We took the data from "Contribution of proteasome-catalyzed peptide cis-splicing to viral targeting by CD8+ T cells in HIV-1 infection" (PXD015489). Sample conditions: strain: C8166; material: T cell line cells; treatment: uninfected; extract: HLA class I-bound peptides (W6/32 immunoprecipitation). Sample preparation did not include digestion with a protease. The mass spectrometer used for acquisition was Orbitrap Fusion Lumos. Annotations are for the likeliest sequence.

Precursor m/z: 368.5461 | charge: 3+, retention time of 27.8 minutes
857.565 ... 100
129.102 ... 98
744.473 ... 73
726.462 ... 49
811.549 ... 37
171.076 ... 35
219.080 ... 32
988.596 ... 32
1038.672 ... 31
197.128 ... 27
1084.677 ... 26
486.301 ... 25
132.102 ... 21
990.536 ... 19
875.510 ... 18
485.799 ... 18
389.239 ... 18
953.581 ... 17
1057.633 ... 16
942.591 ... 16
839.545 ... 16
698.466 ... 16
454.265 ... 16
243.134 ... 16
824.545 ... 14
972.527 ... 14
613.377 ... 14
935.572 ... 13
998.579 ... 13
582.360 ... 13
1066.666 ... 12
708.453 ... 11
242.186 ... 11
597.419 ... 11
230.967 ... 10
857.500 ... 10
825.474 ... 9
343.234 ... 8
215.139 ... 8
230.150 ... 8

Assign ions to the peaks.
y1: 132.102
a2: 219.080
internal LK: 242.186
y2-H2O: 243.134
y8-H2O++: 485.799
y6-H2O: 726.462
y6: 744.473
b7-H2O: 825.474
y7-H2O: 839.545
y7: 857.565
b8: 972.527
y8: 988.596

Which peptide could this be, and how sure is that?
1. DMLKRKAEL - 90%